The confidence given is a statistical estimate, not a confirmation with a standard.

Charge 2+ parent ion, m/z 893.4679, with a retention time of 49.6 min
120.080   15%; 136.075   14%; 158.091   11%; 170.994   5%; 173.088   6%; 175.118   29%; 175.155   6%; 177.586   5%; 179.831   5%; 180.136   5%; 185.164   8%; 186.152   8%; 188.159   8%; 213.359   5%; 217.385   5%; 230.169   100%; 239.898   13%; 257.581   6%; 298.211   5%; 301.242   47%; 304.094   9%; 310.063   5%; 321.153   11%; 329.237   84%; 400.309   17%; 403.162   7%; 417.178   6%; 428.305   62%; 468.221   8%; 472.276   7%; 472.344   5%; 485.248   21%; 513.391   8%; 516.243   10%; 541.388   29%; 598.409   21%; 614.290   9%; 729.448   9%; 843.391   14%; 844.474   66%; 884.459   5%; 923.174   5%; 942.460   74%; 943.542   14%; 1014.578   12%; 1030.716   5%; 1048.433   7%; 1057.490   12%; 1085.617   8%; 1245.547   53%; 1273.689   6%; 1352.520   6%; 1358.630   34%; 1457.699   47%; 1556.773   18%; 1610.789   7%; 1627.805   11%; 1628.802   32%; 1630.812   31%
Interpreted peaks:
- F immonium, 120.080
- Y immonium, 136.075
- y(1)-NH3, 158.091
- y(1), 175.118
- cleaved tag, 230.169
- a(1), 301.242
- internal GMD, 304.094
- y(2)-NH3, 321.153
- b(1), 329.237
- a(2), 400.309
- internal GMDV, 403.162
- internal IGMD, 417.178
- b(2), 428.305
- y(3)-NH3, 468.221
- y(3), 485.248
- a(3), 513.391
- b(3), 541.388
- b(4), 598.409
- y(4), 614.290
- b(5), 729.448
- y(7), 843.391
- b(6), 844.474
- prec-H2O++, 884.459
- y(8), 942.460
- b(7), 943.542
- b(8), 1014.578
- y(9), 1057.490
- b(9), 1085.617
- y(11), 1245.547
- y(12), 1358.630
- y(13), 1457.699
Possible identities:
1. [TMT6plex]-VVIGMDVAASEFYR, probability 99%
Mods: a TMT 6/10/11-plex tag on the N-terminus | Chemical formula: C78[13C]4H129N18[15N]O23S | Theoretical neutral mass: 1784.9334 Da | Precursor error: -6.8 ppm | Bond coverage: 12 of 13 | Order taken from the database: F12-Y13

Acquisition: They suggest casein labelled with tandem mass tags (TMT) and measured in four runs, possibly as a method or standard test. Proteolysis: trypsin. The experiment used HCD for fragmentation.